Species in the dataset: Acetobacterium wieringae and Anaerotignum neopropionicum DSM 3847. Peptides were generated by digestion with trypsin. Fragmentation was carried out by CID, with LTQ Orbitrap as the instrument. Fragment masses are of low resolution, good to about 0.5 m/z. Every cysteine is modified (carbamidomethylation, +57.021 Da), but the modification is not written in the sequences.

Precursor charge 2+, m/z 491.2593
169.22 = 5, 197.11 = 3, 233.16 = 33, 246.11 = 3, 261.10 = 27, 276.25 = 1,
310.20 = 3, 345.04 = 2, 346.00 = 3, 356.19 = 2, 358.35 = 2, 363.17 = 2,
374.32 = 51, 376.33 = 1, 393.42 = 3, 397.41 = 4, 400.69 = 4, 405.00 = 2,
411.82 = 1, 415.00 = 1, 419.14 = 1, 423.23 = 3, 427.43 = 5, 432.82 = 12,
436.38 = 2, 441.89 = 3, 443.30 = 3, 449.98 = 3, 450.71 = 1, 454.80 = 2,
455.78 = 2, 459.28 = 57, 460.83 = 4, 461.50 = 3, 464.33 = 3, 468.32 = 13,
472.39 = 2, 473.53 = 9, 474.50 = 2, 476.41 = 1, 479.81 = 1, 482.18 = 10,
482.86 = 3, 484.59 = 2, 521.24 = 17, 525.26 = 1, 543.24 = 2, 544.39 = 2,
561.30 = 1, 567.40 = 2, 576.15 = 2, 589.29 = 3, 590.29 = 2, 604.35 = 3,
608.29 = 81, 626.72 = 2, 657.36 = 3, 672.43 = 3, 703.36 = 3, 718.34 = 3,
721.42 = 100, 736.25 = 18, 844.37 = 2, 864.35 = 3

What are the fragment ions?
y7 721.42 | y6 608.29 | b3 374.32 | a2 233.16 | b2 261.10 | b7 736.25 | y5 521.24 | b8^2 432.82 | precursor-H2O^2 482.18 | b8 864.35 | y2 246.11 | y4 464.33 | b6 589.29 | y7-H2O 703.36 | b4-H2O 443.30 | b7-H2O 718.34

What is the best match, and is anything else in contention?
M[+15.9949]IISGAM[+15.9949]KV (prob. 99%)